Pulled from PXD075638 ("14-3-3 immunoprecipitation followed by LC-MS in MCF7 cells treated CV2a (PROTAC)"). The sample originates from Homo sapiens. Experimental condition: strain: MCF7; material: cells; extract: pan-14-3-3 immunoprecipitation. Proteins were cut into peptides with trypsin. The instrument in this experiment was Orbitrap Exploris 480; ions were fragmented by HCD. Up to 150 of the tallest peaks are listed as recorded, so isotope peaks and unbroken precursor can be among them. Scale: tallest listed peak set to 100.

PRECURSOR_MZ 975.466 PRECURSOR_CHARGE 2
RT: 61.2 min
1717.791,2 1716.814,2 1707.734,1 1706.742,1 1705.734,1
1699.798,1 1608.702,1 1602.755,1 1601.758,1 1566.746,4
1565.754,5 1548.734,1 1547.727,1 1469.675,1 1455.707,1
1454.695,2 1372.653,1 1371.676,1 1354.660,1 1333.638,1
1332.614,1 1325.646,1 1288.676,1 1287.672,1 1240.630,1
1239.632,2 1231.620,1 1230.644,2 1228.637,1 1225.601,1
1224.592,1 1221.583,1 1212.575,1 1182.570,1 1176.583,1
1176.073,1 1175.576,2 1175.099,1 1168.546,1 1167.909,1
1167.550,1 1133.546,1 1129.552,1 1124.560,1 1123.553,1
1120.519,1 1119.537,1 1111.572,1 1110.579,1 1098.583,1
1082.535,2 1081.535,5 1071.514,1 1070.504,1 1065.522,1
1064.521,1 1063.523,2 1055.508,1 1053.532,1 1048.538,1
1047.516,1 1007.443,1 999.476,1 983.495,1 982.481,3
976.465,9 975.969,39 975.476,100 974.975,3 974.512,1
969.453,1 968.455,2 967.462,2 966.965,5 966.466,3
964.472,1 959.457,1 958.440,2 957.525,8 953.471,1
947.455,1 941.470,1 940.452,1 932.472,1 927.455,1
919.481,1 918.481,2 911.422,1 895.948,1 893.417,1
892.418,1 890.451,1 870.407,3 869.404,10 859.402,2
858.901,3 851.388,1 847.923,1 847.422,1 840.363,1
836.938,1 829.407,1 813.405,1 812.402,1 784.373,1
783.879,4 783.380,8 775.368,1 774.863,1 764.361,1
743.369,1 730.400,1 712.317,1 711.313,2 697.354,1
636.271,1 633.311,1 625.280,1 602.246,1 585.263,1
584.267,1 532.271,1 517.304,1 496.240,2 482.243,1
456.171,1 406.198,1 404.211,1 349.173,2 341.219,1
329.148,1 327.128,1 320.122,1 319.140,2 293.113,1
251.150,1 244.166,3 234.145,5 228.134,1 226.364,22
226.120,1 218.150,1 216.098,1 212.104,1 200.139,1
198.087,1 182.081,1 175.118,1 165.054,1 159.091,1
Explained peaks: 212.10 -> internal PN; 234.15 -> y2; 327.13 -> internal PND; 349.17 -> y3; 456.17 -> internal PNDE; 482.24 -> b4; 496.24 -> y4; 532.27 -> b9-H2O++; 584.27 -> internal PNDEK; 625.28 -> y5; 636.27 -> internal PFEFD; 697.35 -> internal PNDEKL; 711.31 -> b6; 712.32 -> b6 isotope; 774.86 -> y13-NH3++; 775.37 -> y13-NH3++ isotope; 783.38 -> y13++; 783.88 -> y13++ isotope; 840.36 -> b7; 847.42 -> y14++; 847.92 -> y14++ isotope; 851.39 -> y7-H2O; 858.90 -> b14++; 859.40 -> b14++ isotope; 869.40 -> y7; 870.41 -> y7 isotope; 893.42 -> b15-H2O++; 964.47 -> y8-H2O; 966.47 -> prec-H2O++; 966.97 -> prec-NH3++; 967.46 -> prec-NH3++ isotope; 982.48 -> y8; 1053.53 -> a9; 1063.52 -> b9-H2O; 1064.52 -> b9-H2O isotope; 1065.52 -> b9-H2O 2nd isotope; 1081.54 -> b9; 1082.54 -> b9 isotope; 1110.58 -> y9; 1239.63 -> y10; 1240.63 -> y10 isotope; 1325.65 -> b11; 1354.66 -> y11; 1454.70 -> b12; 1455.71 -> b12 isotope; 1547.73 -> y13-H2O; 1548.73 -> y13-NH3; 1565.75 -> y13; 1566.75 -> y13 isotope; 1601.76 -> b13; 1602.76 -> b13 isotope; 1699.80 -> b14-NH3; 1716.81 -> b14
Rank 1: C[+39.9949]IKPNDEKLPFEFDSK
P(correct): 0.75
Precursor neutral mass: 1948.917 Da